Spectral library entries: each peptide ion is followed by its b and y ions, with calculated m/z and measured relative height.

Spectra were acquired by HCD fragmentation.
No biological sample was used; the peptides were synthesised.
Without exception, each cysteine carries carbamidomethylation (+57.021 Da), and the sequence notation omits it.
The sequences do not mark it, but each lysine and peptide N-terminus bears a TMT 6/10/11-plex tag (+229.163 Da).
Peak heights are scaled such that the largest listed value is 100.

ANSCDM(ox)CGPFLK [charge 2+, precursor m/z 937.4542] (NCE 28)
mz[301.207] = 26.0 <b1>
mz[376.276] = 81.0 <y1>
mz[415.250] = 21.0 <b2>
mz[489.360] = 23.0 <y2>
mz[502.282] = 14.0 <b3>
mz[636.428] = 3.0 <y3>
mz[662.313] = 12.0 <b4>
mz[733.481] = 20.0 <y4>
mz[777.340] = 100.0 <b5>
mz[787.354] = 4.0 <y11 2+>
mz[790.502] = 29.0 <y5>
mz[924.375] = 9.0 <b6>
mz[950.533] = 16.0 <y6>
mz[1084.406] = 6.0 <b7>
mz[1097.568] = 27.0 <y7>
mz[1141.427] = 7.0 <b8>
mz[1212.595] = 4.0 <y8>
mz[1385.549] = 7.0 <b10>
mz[1459.658] = 4.0 <y10>
mz[1498.633] = 9.0 <b11>
mz[1573.701] = 4.0 <y11>

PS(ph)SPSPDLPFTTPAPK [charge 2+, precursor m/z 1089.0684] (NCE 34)
mz[327.223] = 1.0 <b1>
mz[376.276] = 28.0 <y1>
mz[473.328] = 100.0 <y2>
mz[494.221] = 6.0 <b2>
mz[544.366] = 5.0 <y3>
mz[581.253] = 6.0 <b3>
mz[641.418] = 60.0 <y4>
mz[678.306] = 2.0 <b4>
mz[742.466] = 12.0 <y5>
mz[765.338] = 3.0 <b5>
mz[843.514] = 8.0 <y6>
mz[977.418] = 12.0 <b7>
mz[990.582] = 3.0 <y7>
mz[1087.635] = 18.0 <y8>
mz[1090.502] = 8.0 <b8>
mz[1200.719] = 12.0 <y9>
mz[1412.799] = 5.0 <y11>
mz[1499.831] = 2.0 <y12>
mz[1596.883] = 5.0 <y13>
mz[1704.808] = 2.0 <b14>

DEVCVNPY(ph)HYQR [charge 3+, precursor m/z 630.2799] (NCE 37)
mz[175.119] = 38.0 <y1>
mz[302.154] = 9.0 <y4 2+>
mz[303.178] = 14.0 <y2>
mz[345.197] = 10.0 <b1>
mz[423.668] = 8.0 <y5 2+>
mz[466.241] = 23.0 <y3>
mz[472.195] = 88.0 <y6 2+>
mz[474.240] = 60.0 <b2>
mz[529.216] = 6.0 <y7 2+>
mz[573.308] = 100.0 <b3>
mz[603.300] = 36.0 <y4>
mz[733.339] = 91.0 <b4>
mz[832.407] = 29.0 <b5>
mz[846.329] = 17.0 <y5>
mz[943.382] = 77.0 <y6>
mz[946.450] = 26.0 <b6>
mz[1057.425] = 13.0 <y7>

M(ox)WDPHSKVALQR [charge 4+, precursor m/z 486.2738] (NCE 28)
mz[175.119] = 1.0 <y1>
mz[389.910] = 17.0 <y8 3+>
mz[416.262] = 18.0 <y3>
mz[422.261] = 100.0 <y9 3+>
mz[472.316] = 4.0 <y6 2+>
mz[487.299] = 3.0 <y4>
mz[515.832] = 33.0 <y7 2+>
mz[584.362] = 8.0 <y8 2+>
mz[586.367] = 2.0 <y5>
mz[632.888] = 2.0 <y9 2+>
mz[678.312] = 26.0 <b3>

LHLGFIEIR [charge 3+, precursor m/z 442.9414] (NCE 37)
mz[175.119] = 24.0 <y1>
mz[240.660] = 28.0 <b2 2+>
mz[288.203] = 47.0 <y2>
mz[297.202] = 6.0 <b3 2+>
mz[325.713] = 23.0 <b4 2+>
mz[339.203] = 1.0 <y5 2+>
mz[343.254] = 77.0 <b1>
mz[399.247] = 6.0 <b5 2+>
mz[417.246] = 20.0 <y3>
mz[480.313] = 100.0 <b2>
mz[530.330] = 22.0 <y4>
mz[593.397] = 4.0 <b3>
mz[650.419] = 11.0 <b4>
mz[677.398] = 16.0 <y5>
mz[734.420] = 58.0 <y6>
mz[797.487] = 3.0 <b5>
mz[847.504] = 7.0 <y7>

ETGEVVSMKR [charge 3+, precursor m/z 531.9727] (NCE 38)
mz[175.119] = 71.8 <y1>
mz[359.213] = 23.9 <b1>
mz[375.728] = 5.6 <y4 2+>
mz[425.263] = 5.6 <y5 2+>
mz[460.260] = 7.0 <b2>
mz[474.797] = 66.2 <y6 2+>
mz[567.829] = 15.5 <y8 2+>
mz[618.353] = 66.2 <y9 2+>
mz[646.325] = 100.0 <b4>
mz[710.400] = 57.8 <b9 2+>
mz[745.393] = 64.8 <b5>
mz[750.449] = 12.7 <y4>
mz[844.461] = 18.3 <b6>
mz[849.518] = 7.0 <y5>
mz[931.493] = 7.0 <b7>
mz[1077.629] = 4.2 <y7>

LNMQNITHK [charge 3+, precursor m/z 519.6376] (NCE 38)
mz[257.171] = 65.0 <y2 2+>
mz[307.695] = 24.0 <y3 2+>
mz[343.254] = 13.0 <b1>
mz[364.237] = 3.0 <y4 2+>
mz[376.276] = 100.0 <y1>
mz[421.258] = 1.0 <y5 2+>
mz[457.297] = 72.0 <b2>
mz[513.335] = 70.0 <y2>
mz[588.338] = 33.0 <b3>
mz[607.829] = 1.0 <y8 2+>
mz[614.382] = 53.0 <y3>
mz[716.396] = 33.0 <b4>
mz[727.466] = 5.0 <y4>
mz[830.439] = 42.0 <b5>
mz[841.509] = 4.0 <y5>
mz[943.523] = 5.0 <b6>
mz[1044.571] = 3.0 <b7>

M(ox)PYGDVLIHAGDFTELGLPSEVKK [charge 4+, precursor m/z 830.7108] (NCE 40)
mz[367.270] = 2.0 <y2 2+>
mz[376.276] = 33.0 <y1>
mz[377.206] = 24.0 <b1>
mz[416.805] = 9.0 <y3 2+>
mz[481.326] = 2.0 <y4 2+>
mz[524.842] = 4.0 <y5 2+>
mz[573.368] = 84.0 <y6 2+>
mz[629.910] = 8.0 <y7 2+>
mz[636.336] = 8.0 <b9 2+>
mz[658.421] = 24.0 <y8 2+>
mz[671.855] = 3.0 <b10 2+>
mz[694.343] = 2.0 <b4>
mz[700.366] = 3.0 <b11 2+>
mz[714.963] = 15.0 <y9 2+>
mz[729.412] = 9.0 <y16 3+>
mz[733.534] = 20.0 <y2>
mz[757.879] = 4.0 <b12 2+>
mz[779.484] = 8.0 <y10 2+>
mz[809.370] = 47.0 <b5>
mz[830.008] = 8.0 <y11 2+>
mz[832.602] = 12.0 <y3>
mz[903.542] = 9.0 <y12 2+>
mz[908.439] = 41.0 <b6>
mz[961.056] = 4.0 <y13 2+>
mz[961.645] = 5.0 <y4>
mz[1021.523] = 45.0 <b7>
mz[1025.085] = 8.0 <y15 2+>
mz[1048.677] = 10.0 <y5>
mz[1093.615] = 6.0 <y16 2+>
mz[1134.607] = 27.0 <b8>
mz[1145.729] = 100.0 <y6>
mz[1258.813] = 8.0 <y7>
mz[1315.835] = 22.0 <y8>
mz[1428.919] = 7.0 <y9>

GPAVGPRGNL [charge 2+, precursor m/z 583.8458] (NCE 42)
mz[132.102] = 4.0 <y1>
mz[246.145] = 5.0 <y2>
mz[287.192] = 64.0 <b1>
mz[303.166] = 1.0 <y3>
mz[384.244] = 5.0 <b2>
mz[432.766] = 32.0 <b7 2+>
mz[455.282] = 100.0 <b3>
mz[459.267] = 2.0 <y4>
mz[461.277] = 7.0 <b8 2+>
mz[518.298] = 16.0 <b9 2+>
mz[554.350] = 98.0 <b4>
mz[556.320] = 10.0 <y5>
mz[611.371] = 92.0 <b5>
mz[613.342] = 28.0 <y6>
mz[708.424] = 4.0 <b6>
mz[712.410] = 11.0 <y7>
mz[783.447] = 11.0 <y8>
mz[880.500] = 29.0 <y9>

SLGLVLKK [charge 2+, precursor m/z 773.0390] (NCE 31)
mz[317.202] = 39.0 <b1>
mz[376.276] = 100.0 <y1>
mz[430.286] = 57.0 <b2>
mz[473.347] = 11.0 <y4 2+>
mz[487.308] = 29.0 <b3>
mz[529.889] = 9.0 <y5 2+>
mz[585.405] = 46.0 <b7 2+>
mz[600.392] = 62.0 <b4>
mz[614.941] = 24.0 <y7 2+>
mz[699.460] = 54.0 <b5>
mz[733.534] = 53.0 <y2>
mz[812.544] = 34.0 <b6>
mz[846.618] = 68.0 <y3>
mz[945.686] = 60.0 <y4>
mz[1058.770] = 16.0 <y5>
mz[1115.792] = 78.0 <y6>
mz[1228.876] = 35.0 <y7>

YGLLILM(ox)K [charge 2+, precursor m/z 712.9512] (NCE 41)
mz[376.276] = 40.0 <y1>
mz[393.234] = 34.0 <b1>
mz[450.255] = 54.0 <b2>
mz[523.311] = 4.0 <y2>
mz[563.339] = 90.0 <b3>
mz[636.395] = 5.0 <y3>
mz[676.423] = 100.0 <b4>
mz[749.479] = 2.0 <y4>
mz[789.507] = 56.0 <b5>
mz[862.563] = 1.0 <y5>
mz[902.591] = 21.0 <b6>

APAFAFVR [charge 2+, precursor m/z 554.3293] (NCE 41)
mz[175.119] = 100.0 <y1>
mz[274.187] = 8.0 <y2>
mz[301.207] = 70.0 <b1>
mz[398.260] = 3.0 <b2>
mz[404.229] = 16.0 <y7 2+>
mz[421.256] = 7.0 <y3>
mz[469.297] = 33.0 <b3>
mz[492.293] = 10.0 <y4>
mz[616.366] = 75.0 <b4>
mz[639.361] = 9.0 <y5>
mz[687.403] = 90.0 <b5>
mz[710.398] = 12.0 <y6>
mz[807.451] = 88.0 <y7>
mz[834.471] = 32.0 <b6>